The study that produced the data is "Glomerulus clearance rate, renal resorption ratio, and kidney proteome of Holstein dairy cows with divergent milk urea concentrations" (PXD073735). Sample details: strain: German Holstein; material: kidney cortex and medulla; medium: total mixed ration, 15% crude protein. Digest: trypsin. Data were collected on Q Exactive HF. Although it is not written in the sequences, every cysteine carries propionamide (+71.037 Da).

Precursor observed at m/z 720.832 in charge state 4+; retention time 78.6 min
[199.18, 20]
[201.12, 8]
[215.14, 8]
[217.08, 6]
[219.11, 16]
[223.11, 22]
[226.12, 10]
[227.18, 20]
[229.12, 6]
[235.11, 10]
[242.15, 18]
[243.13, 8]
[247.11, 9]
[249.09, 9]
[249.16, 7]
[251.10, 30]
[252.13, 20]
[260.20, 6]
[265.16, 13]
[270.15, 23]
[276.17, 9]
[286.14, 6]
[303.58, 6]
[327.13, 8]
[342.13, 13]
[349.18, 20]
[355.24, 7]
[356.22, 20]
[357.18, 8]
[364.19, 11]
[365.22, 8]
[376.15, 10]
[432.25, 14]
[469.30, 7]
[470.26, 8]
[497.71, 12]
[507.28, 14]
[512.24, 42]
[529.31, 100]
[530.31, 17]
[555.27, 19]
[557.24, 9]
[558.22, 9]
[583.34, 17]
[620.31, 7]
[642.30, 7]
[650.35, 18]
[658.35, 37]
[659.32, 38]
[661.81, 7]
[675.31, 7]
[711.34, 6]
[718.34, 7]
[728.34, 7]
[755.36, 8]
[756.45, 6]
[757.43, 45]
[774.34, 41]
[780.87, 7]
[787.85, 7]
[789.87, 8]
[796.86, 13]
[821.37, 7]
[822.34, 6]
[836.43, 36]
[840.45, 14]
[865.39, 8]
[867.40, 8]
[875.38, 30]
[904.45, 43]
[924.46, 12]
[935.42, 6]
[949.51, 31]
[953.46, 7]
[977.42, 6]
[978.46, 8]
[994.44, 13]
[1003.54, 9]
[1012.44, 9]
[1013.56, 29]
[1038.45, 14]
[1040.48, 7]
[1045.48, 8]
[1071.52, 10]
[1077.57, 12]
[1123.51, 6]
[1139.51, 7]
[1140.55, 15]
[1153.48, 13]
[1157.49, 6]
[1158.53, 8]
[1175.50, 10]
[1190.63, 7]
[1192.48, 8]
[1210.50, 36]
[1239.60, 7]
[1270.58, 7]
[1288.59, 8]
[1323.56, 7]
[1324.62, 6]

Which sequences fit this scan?
AFTSQASATM[+15.9949]YLPATIGDYTDFYSSR
Match probability: 0.99
Competing matches: -

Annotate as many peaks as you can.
[(219.11, "b2"), (252.13, "int(PAT-H2O)"), (270.15, "int(PAT)"), (286.14, "int(IGD)"), (349.18, "y3"), (512.24, "y4"), (642.30, "y5-NH3"), (659.32, "y5"), (675.31, "b7-H2O"), (774.34, "y6"), (787.85, "y14-H2O++"), (796.86, "y14++"), (865.39, "b9"), (875.38, "y7"), (994.44, "b10-H2O"), (1012.44, "b10"), (1038.45, "y8"), (1153.48, "y9"), (1157.49, "b11-H2O"), (1175.50, "b11"), (1192.48, "y10-H2O"), (1210.50, "y10"), (1270.58, "b12-H2O"), (1288.59, "b12"), (1323.56, "y11")]
Apparently also in the isolation window: ILELNPEDFSVM[+15.9949]VEPGVTR, 3+, precursor 721.03. Ions: b2 227.18, y2 276.17, b3 356.22, b4 469.30, y5 529.31, b5 583.34, y6 658.35, y8 904.45, b8 924.46